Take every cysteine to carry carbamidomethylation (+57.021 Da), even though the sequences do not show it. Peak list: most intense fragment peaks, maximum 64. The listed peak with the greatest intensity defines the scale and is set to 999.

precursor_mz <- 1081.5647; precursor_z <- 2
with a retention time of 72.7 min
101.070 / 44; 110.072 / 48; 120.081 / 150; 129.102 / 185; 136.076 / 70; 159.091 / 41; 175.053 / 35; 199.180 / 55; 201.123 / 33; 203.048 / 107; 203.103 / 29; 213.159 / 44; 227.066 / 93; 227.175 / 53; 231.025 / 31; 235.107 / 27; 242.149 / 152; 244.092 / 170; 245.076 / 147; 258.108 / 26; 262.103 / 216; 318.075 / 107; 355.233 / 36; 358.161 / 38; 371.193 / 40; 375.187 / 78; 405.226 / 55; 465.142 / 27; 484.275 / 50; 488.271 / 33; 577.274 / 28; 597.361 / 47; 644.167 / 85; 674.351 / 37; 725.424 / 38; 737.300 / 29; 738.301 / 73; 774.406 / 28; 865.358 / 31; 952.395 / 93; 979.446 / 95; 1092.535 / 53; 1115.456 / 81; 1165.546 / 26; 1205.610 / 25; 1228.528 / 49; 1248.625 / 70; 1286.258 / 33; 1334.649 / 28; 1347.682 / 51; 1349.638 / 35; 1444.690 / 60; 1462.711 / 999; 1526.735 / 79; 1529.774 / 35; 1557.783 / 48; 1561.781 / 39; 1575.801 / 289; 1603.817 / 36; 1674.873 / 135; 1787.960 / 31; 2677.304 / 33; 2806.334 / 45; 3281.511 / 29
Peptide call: AGELLLQGVHDDVDIVLLQD [0.90]
Elemental formula: C95H156N24O33; Precursor mass error: -5.5 ppm; Explained intensity: 59%; Bond coverage: 12 of 19; Protein's organism: Mus musculus; Measured neutral mass: 2161.115 Da; Residues whose order the peaks leave open: A1-E3, G8-D12, Q19-D20
Annotation:
101.070 / 44 (a2); 110.072 / 48 (Imm-H); 120.081 / 150 (?); 129.102 / 185 (?); 136.076 / 70 (?); 159.091 / 41 (?); 175.053 / 35 (?); 199.180 / 55 (int. LL-CO); 201.123 / 33 (?); 203.048 / 107 (?); 203.103 / 29 (?); 213.159 / 44 (int. IV); 227.066 / 93 (?); 227.175 / 53 (int. LL); 231.025 / 31 (?); 235.107 / 27 (?); 242.149 / 152 (int. LQ); 244.092 / 170 (y2-H2O); 245.076 / 147 (y2-NH3); 258.108 / 26 (b3); 262.103 / 216 (y2); 318.075 / 107 (?); 355.233 / 36 (int. LLQ); 358.161 / 38 (y3-NH3); 371.193 / 40 (b4); 375.187 / 78 (y3); 405.226 / 55 (?); 465.142 / 27 (?); 484.275 / 50 (b5); 488.271 / 33 (y4); 577.274 / 28 (?); 597.361 / 47 (b6); 644.167 / 85 (?); 674.351 / 37 (b13^2); 725.424 / 38 (b7); 737.300 / 29 (?); 738.301 / 73 (?); 774.406 / 28 (?); 865.358 / 31 (?); 952.395 / 93 (?); 979.446 / 95 (?); 1092.535 / 53 (?); 1115.456 / 81 (?); 1165.546 / 26 (?); 1205.610 / 25 (?); 1228.528 / 49 (?); 1248.625 / 70 (b12); 1286.258 / 33 (?); 1334.649 / 28 (?); 1347.682 / 51 (b13); 1349.638 / 35 (?); 1444.690 / 60 (b14-H2O); 1462.711 / 999 (b14); 1526.735 / 79 (?); 1529.774 / 35 (?); 1557.783 / 48 (b15-H2O); 1561.781 / 39 (?); 1575.801 / 289 (b15); 1603.817 / 36 (?); 1674.873 / 135 (b16); 1787.960 / 31 (b17); 2677.304 / 33 (?); 2806.334 / 45 (?); 3281.511 / 29 (?)

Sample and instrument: The biological material was derived from Mus musculus. Undigested sample; no protease applied. Note that the instrument was Q Exactive.